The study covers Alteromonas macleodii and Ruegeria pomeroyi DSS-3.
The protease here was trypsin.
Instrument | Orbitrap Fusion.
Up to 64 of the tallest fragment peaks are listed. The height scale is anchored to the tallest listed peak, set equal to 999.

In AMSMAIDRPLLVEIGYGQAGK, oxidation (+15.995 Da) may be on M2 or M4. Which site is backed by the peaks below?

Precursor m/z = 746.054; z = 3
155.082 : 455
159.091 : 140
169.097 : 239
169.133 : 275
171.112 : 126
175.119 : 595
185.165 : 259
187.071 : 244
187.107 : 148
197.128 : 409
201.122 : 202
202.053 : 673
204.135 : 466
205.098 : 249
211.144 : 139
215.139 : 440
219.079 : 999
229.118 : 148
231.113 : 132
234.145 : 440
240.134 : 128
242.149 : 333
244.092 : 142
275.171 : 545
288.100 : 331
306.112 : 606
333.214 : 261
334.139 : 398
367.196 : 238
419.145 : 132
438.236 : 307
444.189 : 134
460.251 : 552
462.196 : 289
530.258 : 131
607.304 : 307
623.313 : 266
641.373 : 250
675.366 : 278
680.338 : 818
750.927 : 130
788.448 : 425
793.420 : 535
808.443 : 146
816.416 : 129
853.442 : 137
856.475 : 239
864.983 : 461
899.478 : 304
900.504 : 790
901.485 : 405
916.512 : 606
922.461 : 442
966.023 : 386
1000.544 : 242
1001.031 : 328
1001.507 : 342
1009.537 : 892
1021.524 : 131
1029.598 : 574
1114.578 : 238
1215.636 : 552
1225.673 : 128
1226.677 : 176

M2 is the modified position, so the peptide reads AM(ox)SMAIDRPLLVEIGYGQAGK. Evidence: b2 at 219.079, b3 at 306.112 and y19++ at 1009.537. Fits M2. Does not fit M4.

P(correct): 99%
Annotation:
155.082  b2-CH4SO
171.112  internal-IG
187.107  y2-NH3
201.122  internal-ID-CO
204.135  y2
211.144  internal-PL
219.079  b2
229.118  internal-ID
275.171  y3
288.100  b3-H2O
306.112  b3
419.145  b4-H2O
444.189  b5-CH4SO
460.251  y5
623.313  y6
680.338  y7
750.927  y14++
793.420  y8
808.443  y15++
856.475  y16-NH3++
864.983  y16++
900.504  y17++
922.461  y9
966.023  y18++
1001.031  y19-NH3++
1009.537  y19++
1021.524  y10
Further peaks fit a co-eluting peptide: GAFGEIQLNDIVSK (2+), giving y2 234.145, y3 333.214, b5 462.196, y6 675.366, y7 788.448, y8 916.512, y9 1029.598